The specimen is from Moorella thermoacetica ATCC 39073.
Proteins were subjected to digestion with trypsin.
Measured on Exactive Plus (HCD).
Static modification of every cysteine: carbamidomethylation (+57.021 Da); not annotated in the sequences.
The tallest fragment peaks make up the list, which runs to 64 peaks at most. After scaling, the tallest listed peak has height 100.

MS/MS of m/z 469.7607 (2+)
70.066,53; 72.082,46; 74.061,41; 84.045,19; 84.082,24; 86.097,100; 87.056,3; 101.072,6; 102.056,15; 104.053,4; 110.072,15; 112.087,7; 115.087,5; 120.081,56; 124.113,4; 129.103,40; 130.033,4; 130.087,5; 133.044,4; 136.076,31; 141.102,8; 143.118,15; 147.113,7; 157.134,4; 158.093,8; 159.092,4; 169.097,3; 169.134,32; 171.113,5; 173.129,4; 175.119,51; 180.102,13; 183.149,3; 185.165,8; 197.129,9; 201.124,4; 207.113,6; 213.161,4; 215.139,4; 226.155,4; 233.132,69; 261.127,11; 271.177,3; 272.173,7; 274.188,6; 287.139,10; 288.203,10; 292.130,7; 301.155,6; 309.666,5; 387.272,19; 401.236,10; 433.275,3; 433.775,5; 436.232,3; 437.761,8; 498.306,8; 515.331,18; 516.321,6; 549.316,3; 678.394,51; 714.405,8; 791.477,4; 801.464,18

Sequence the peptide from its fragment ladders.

Neutral mass 937.507 Da (precursor m/z 469.7607, 2+).

For the y series, read from the C-terminus and start from water plus a proton (19.018):
y1 175.119: +156.101 = R
y2 288.203: +113.084 = L/I
y3 387.272: +99.069 = V
y4 515.331: +128.059 = Q
y5 678.394: +163.063 = Y
y6 791.477: +113.083 = L/I
Last y ion to whole peptide (MH+): 147.04 = M(+15.99)

Match: M(+15.99)IYQVLR, calculated mass 937.506 Da. Telling L from I takes more than these masses.

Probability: 0.99
Fragment ions: y1 = 175.119, y2 = 288.203, y3 = 387.272, y4 = 515.331, y5 = 678.394, y6 = 791.477, b2 = 261.127, y1-NH3 = 158.093, y2-NH3 = 271.177, y4-NH3 = 498.306, b2-CH4SO = 197.129, a2 = 233.132, precursor-CH4SO++ = 437.761, VL-CO internal = 185.165, VL internal = 213.161, YQ internal = 292.130, immonium V = 72.082, immonium Q-NH3 = 84.045, immonium L/I = 86.097, immonium Q = 101.072, immonium M = 104.053, immonium R-NH3 = 112.087, immonium Y = 136.076